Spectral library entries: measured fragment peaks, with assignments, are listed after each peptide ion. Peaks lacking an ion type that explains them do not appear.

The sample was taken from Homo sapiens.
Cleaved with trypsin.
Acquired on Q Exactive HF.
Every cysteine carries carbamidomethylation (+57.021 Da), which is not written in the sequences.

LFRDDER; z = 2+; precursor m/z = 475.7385
157.110 4 y1-H2O
158.092 13 y1-NH3
175.119 64 y1
233.165 7 a2
261.162 4 b2
286.152 5 y2-H2O
304.161 100 y2
532.285 4 b4
534.222 11 y4
630.298 4 b5-NH3
647.314 61 b5
673.283 4 y5-NH3
776.349 5 b6
820.351 14 y6-NH3
Confidence in the match: fairly confident, 95%

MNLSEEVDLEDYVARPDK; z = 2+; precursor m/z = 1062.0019
147.112 12 y1
201.122 7 int(LS)
217.082 6 int(SE)
228.132 7 int(NL)
229.063 13 b2-NH3
246.091 100 b2
346.124 17 int(SEE)
359.179 32 b3
428.192 7 b4-H2O
446.207 12 b4
515.294 16 y4
586.331 25 y5
685.391 19 y6
704.288 12 b6
803.368 6 b7
848.462 44 y7
963.486 29 y8
1092.535 37 y9
1205.612 42 y10
1303.620 7 y11-NH3
1320.641 79 y11
1419.707 38 y12
1531.712 7 y13-NH3
1548.760 40 y13
1677.775 19 y14
1764.837 44 b15
Confidence in the match: confident, 99%

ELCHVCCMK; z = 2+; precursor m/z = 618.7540
147.112 59 y1
215.139 85 a2
225.123 9 b2-H2O
237.134 9 int(HV)
278.154 20 y2
298.096 27 int(CH)
321.067 18 int(CC)
385.153 9 b3-H2O
397.165 18 int(CHV)
417.672 17 y6^2+
438.181 32 y3
497.688 24 y7^2+
522.211 31 b4-H2O
540.225 8 b4
557.193 9 int(CHVC)
598.215 100 y4
609.747 19 p-H2O^2+
621.281 35 b5-H2O
639.289 9 b5
697.281 81 y5
781.312 18 b6-H2O
799.318 9 b6
834.334 59 y6
959.343 9 b7
994.370 39 y7
Confidence in the match: confident, 99%

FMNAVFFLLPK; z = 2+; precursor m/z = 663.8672
147.112 13 y1
186.087 13 int(NA)
226.154 14 y2-H2O
244.165 81 y2
246.090 12 int(MN)
251.121 100 a2
267.148 10 int(FF-CO)
279.115 31 b2
285.156 19 int(NAV)
295.143 20 int(FF)
317.127 13 int(MNA)
357.248 20 y3
393.156 19 b3
394.211 14 int(VFF)
408.227 32 int(FFL)
432.220 5 int(NAVF)
464.194 10 b4
470.329 8 y4
507.294 8 int(VFFL)
617.402 5 y5
764.469 25 y6
863.534 13 y7
934.576 8 y8
1048.611 18 y9
Confidence in the match: confident, 99%

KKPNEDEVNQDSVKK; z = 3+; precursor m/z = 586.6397
147.113 61 y1
257.197 36 b2
275.209 31 y2
341.148 33 int(PNE)
456.172 18 int(PNED)
461.311 39 y4
576.334 38 y5
704.393 37 y6
712.360 17 b6
751.362 46 y13^2+
801.411 15 y7-NH3
818.444 100 y7
841.405 56 b7
917.503 17 y8
Confidence in the match: confident, 99%